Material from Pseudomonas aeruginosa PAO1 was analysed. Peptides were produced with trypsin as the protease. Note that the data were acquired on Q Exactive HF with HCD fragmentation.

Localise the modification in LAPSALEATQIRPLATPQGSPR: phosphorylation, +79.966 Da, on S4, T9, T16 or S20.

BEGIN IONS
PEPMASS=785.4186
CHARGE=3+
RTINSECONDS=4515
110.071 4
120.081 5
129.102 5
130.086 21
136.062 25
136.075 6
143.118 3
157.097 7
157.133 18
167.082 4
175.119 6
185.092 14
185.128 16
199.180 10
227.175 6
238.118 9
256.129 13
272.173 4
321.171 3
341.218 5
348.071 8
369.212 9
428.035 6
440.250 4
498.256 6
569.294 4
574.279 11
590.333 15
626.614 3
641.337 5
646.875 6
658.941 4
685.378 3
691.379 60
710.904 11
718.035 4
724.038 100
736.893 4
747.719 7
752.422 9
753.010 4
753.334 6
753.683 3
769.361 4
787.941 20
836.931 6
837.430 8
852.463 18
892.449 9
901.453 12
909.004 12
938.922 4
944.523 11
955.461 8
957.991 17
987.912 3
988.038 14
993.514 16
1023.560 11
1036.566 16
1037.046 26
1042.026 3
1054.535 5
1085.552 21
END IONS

The modified site is T9, giving LAPSALEAT(ph)QIRPLATPQGSPR. The ions y16^2 at 901.453, y17^2 at 957.991 and y18^2 at 993.514 fit T9 and not S4. What is seen for y11^2 at 590.333, y13^2 at 710.904 and y10 at 1023.560 fits T9 and does not fit T16. y11^2 at 590.333, y13^2 at 710.904 and y10 at 1023.560: consistent with T9, not with S20.

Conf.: 0.99
Fragment ions:
| m/z | ion |
|---|---|
| 157.097 | PS-CO internal |
| 157.133 | a2 |
| 167.082 | PS-H2O internal |
| 175.119 | y1 |
| 185.092 | PS internal |
| 185.128 | b2 |
| 238.118 | APS-H2O internal |
| 256.129 | APS internal |
| 272.173 | y2 |
| 321.171 | y6^2 |
| 341.218 | a4 |
| 369.212 | b4 |
| 440.250 | b5 |
| 498.256 | PSALE internal |
| 569.294 | PSALEA internal |
| 590.333 | y11^2 |
| 641.337 | y6 |
| 646.875 | y12^2 |
| 710.904 | y13^2 |
| 724.038 | y20^3 |
| 747.719 | y21^3 |
| 752.422 | y14-H3PO4^2 |
| 787.941 | y15-H3PO4^2 |
| 836.931 | y15^2 |
| 837.430 | y15^2 M+1 |
| 852.463 | y16-H3PO4^2 |
| 892.449 | y16-H2O^2 |
| 901.453 | y16^2 |
| 909.004 | y17-H3PO4^2 |
| 944.523 | y18-H3PO4^2 |
| 957.991 | y17^2 |
| 988.038 | y19-H3PO4^2 |
| 993.514 | y18^2 |
| 1023.560 | y10 |
| 1036.566 | y20-H3PO4^2 |
| 1042.026 | b20^2 |
| 1085.552 | y20^2 |